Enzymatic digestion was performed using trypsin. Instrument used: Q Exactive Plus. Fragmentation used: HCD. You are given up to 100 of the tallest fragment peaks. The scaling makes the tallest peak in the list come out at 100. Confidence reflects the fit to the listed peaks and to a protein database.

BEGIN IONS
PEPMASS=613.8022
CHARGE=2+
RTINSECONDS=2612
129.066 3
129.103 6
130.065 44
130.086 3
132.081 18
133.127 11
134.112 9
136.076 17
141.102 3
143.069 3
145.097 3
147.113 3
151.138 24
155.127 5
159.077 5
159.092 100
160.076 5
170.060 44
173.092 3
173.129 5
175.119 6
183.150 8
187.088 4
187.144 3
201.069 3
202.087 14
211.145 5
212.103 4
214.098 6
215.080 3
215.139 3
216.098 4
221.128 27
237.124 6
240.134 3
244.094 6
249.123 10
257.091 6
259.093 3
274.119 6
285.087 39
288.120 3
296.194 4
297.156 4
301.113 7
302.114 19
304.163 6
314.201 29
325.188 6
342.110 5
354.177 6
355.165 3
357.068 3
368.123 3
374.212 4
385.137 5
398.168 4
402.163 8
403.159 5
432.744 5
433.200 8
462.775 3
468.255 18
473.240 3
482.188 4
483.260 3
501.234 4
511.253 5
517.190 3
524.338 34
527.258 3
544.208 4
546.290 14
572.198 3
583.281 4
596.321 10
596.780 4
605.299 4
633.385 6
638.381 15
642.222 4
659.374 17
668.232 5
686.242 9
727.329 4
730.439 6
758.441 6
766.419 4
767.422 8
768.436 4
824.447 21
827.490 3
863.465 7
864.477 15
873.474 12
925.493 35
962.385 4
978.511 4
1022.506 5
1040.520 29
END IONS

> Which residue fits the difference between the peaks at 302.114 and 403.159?
They sit 101.045 apart, and that matches threonine (T) (residue mass 101.048).

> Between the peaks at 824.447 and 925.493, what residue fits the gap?
Between the peaks lies a gap of 101.046, matching threonine (T), for which the residue mass is 101.048.

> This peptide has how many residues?
Residue count: 10.

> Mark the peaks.
y1 +K[+4.0251] 151.138
y2 +Y 314.201
y4 +PI 524.338
y5 +N 638.381
y6 +E 767.422
y7 +G 824.447
y8 +T 925.493
y9 +D 1040.520
b2 +WD 302.114
b3 +T 403.159
y1-H2O 133.127
y1-NH3 134.112
y9-H2O 1022.506
b6-NH3 686.242
a2 274.119
internal-TGE 288.120
internal-GEN 301.113
internal-NPI 325.188
internal-GENP 398.168
internal-TGEN 402.163
imm(Y) 136.076
imm(W) 159.092

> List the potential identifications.
WDTGENPIYK[+4.0251]
Estimated probability: 99%

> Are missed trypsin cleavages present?
Missed cleavages: none.

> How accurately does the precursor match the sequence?
Calculated m/z 613.8031 implies an error of -1.5 ppm.

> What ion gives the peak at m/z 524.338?
m/z 524.338 is identified as y4, representing the last 4 residues (PIYK), charge 1+.